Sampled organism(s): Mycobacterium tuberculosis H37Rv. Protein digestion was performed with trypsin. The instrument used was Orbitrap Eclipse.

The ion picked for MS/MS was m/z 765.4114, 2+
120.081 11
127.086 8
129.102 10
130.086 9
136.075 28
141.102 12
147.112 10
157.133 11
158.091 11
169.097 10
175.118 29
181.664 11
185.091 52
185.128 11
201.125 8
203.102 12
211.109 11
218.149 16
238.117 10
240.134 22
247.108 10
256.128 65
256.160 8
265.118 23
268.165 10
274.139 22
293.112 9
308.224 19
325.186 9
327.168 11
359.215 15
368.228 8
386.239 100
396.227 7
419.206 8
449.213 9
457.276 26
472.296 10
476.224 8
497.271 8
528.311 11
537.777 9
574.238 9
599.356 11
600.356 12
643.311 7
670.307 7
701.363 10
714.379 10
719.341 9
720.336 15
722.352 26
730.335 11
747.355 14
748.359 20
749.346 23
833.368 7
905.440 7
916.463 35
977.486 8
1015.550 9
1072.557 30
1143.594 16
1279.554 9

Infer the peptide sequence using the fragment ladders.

The neutral mass calculated from the precursor m/z 765.4114 and charge 2+ is 1528.808 Da.

Start at 19.018 (water plus a proton) and follow the y series from the C-terminus:
y1 147.112: +128.094 = K
y2 218.149: +71.037 = A
y4 386.239: +168.090 = a gap that may be A + P (this step gives no order)
y5 457.276: +71.037 = A
y6 528.311: +71.035 = A
y7 599.356: +71.045 = A
y8 714.379: +115.023 = D
y10 916.463: +202.084 = a gap that may be A + M, or T + T (this step gives no order)
y11 1015.550: +99.087 = V
y12 1072.557: +57.007 = G
y13 1143.594: +71.037 = A
Difference between MH+ and the last y ion: 386.22 = an unread stretch

b ladder, starting at 1.007 for a proton, read from the N-terminus:
b2 203.102: +202.095 = a gap that may be A + M, or T + T (this step gives no order)
b3 274.139: +71.037 = A

The complement of y 1143.594 lies 113.09 from b 274.139: L/I

That gives <gap 202.095>ALAGV<gap 202.084>DAAA<gap 168.090>AK; these steps do not settle the rest. Mass does not tell L from I, so L stands for either.

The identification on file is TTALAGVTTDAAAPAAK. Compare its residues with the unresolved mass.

- TT: calculated 202.095, observed 202.095
- TT: calculated 202.095, observed 202.084
- PA: calculated 168.090, observed 168.090
The peptide's calculated mass is 1528.810 Da.

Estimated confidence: 99%
Peak annotations: 386.239: y4 | 256.128: b3-H2O | 185.091: b2-H2O | 916.463: y10 | 1072.557: y12 | 457.276: y5 | 240.134: int(AAP) | 274.139: b3 | 1143.594: y13 | 218.149: y2 | 141.102: int(AP-CO) | 203.102: b2 | 185.128: int(AL) | 528.311: y6 | 157.133: int(AL-CO) | 599.356: y7 | 129.102: y1-H2O | 147.112: y1 | 169.097: int(AP) | 714.379: y8 | 1015.550: y11 | 130.086: y1-NH3 | 497.271: b6-H2O | 201.125: y2-NH3 | 368.228: y4-H2O